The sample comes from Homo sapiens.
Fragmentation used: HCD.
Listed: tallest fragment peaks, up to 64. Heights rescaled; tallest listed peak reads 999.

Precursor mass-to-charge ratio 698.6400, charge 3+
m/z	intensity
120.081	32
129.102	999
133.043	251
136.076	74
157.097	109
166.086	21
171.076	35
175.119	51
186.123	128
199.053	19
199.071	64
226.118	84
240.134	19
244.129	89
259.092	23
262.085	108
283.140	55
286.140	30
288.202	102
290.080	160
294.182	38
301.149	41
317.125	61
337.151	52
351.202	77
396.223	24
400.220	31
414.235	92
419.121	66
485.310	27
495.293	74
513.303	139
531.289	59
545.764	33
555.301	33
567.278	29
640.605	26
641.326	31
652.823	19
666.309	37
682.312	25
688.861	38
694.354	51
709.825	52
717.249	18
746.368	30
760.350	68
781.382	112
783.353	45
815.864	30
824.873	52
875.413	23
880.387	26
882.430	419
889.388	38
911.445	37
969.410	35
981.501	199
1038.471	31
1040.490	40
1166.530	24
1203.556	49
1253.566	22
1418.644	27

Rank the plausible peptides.
GVC[+57.0215]EETSGAYEKTDTDGKF, near certain, 99%

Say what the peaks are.
120.081 is immonium F; 129.102 is a2; 133.043 is immonium C(cam); 136.076 is immonium Y; 157.097 is b2; 166.086 is y1; 186.123 is internal GK; 259.092 is internal EE; 262.085 is internal C[+57.0215]E-CO; 290.080 is internal C[+57.0215]E; 294.182 is y2; 301.149 is internal DGK; 317.125 is b3; 351.202 is y3; 419.121 is internal C[+57.0215]EE; 567.278 is y5; 666.309 is y12++; 682.312 is y6; 709.825 is y13++; 760.350 is y14++; 783.353 is y7; 815.864 is y15-H2O++; 824.873 is y15++; 880.387 is y16-H2O++; 889.388 is y16++; 911.445 is y8; 969.410 is y17++; 1040.490 is y9; 1203.556 is y10; 1418.644 is y13

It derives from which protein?
Protein AMBP (AMBP, P02760), residues 89 to 107.

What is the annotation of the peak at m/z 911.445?
That's y8 at m/z 911.445, in other words the last 8 residues (KTDTDGKF), charge 1+.